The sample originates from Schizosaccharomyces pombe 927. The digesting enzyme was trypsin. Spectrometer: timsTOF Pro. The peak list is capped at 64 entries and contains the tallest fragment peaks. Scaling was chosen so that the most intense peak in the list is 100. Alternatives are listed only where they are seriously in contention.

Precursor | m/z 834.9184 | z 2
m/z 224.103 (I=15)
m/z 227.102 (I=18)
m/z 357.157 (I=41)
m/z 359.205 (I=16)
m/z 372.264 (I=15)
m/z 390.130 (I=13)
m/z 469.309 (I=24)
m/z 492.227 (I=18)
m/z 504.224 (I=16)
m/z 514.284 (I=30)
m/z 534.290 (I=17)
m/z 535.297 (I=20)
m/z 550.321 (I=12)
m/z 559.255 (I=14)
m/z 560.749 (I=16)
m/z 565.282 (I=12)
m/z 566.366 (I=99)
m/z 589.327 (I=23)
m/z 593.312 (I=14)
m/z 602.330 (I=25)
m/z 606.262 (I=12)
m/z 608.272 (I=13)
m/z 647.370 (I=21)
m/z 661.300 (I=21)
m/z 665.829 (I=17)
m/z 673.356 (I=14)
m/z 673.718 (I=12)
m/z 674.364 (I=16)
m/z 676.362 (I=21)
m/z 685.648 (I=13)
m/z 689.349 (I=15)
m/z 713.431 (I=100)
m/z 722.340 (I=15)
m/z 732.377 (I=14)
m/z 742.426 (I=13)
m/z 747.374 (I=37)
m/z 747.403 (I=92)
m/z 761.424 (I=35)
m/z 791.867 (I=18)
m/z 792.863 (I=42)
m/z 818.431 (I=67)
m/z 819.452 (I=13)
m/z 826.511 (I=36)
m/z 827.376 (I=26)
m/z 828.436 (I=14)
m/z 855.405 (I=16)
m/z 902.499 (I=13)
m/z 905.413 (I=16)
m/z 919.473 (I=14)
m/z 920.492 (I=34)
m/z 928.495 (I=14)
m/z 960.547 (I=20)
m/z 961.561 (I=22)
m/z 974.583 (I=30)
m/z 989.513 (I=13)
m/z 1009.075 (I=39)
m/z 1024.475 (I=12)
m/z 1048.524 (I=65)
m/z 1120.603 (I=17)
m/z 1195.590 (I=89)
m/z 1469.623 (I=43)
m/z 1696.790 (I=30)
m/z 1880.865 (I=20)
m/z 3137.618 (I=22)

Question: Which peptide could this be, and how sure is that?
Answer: WSTVFETAASSLVDR [0.99]

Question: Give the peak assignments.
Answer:
* 357.16 = b3-H2O
* 589.33 = y5
* 676.36 = y6
* 689.35 = y13-H2O++
* 747.40 = y7
* 818.43 = y8
* 919.47 = y9
* 1048.52 = y10
* 1195.59 = y11